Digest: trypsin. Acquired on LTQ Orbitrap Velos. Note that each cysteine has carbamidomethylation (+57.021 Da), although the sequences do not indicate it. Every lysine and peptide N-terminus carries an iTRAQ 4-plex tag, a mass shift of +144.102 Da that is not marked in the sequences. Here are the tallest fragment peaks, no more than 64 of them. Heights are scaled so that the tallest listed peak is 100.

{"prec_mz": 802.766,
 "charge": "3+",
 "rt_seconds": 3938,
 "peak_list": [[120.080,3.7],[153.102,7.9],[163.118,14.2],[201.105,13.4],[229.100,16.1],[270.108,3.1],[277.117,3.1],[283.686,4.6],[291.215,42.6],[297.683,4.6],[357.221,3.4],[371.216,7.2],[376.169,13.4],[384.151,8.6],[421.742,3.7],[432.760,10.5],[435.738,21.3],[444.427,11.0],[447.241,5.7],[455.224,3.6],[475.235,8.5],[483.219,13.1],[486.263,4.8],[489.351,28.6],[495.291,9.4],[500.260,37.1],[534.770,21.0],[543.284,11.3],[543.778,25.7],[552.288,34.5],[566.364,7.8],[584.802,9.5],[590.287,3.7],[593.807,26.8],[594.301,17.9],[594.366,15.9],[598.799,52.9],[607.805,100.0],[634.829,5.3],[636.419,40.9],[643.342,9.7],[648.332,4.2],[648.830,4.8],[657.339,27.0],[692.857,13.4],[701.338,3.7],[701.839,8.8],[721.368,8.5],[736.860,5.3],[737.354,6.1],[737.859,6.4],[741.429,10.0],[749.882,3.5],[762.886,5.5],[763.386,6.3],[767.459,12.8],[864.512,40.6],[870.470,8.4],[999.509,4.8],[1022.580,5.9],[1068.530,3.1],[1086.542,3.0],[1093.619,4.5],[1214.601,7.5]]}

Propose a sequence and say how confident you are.
RGHVFEESQVAGTPMFVVK (0.99)

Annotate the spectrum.
120.080: F immonium
201.105: int PM-CO
229.100: int PM
277.117: int FE
291.215: y_1
297.683: b_4²⁺
371.216: b_5²⁺
376.169: int PMF
432.760: y_6²⁺
435.738: b_6²⁺
475.235: int PMFV
489.351: y_3
495.291: b_3
500.260: b_7²⁺
534.770: b_8-H2O²⁺
543.778: b_8²⁺
598.799: b_9-H2O²⁺
607.805: b_9²⁺
636.419: y_4
648.332: b_10-H2O²⁺
648.830: b_10-NH3²⁺
657.339: b_10²⁺
692.857: b_11²⁺
721.368: b_12²⁺
741.429: b_5
762.886: b_13-H2O²⁺
763.386: b_13-NH3²⁺
767.459: y_5
864.512: y_6
870.470: b_6
999.509: b_7
1022.580: y_8
1068.530: b_8-H2O
1086.542: b_8
1093.619: y_9
1214.601: b_9

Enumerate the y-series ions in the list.
y1, y3, y4, y5, y6, y8 and y9.

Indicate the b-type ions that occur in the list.
b3, b4, b5, b6, b7, b8, b9, b10, b11 and b12.

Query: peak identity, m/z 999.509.
m/z 999.509 is b_7: the first 7 residues (RGHVFEE), charge 1+.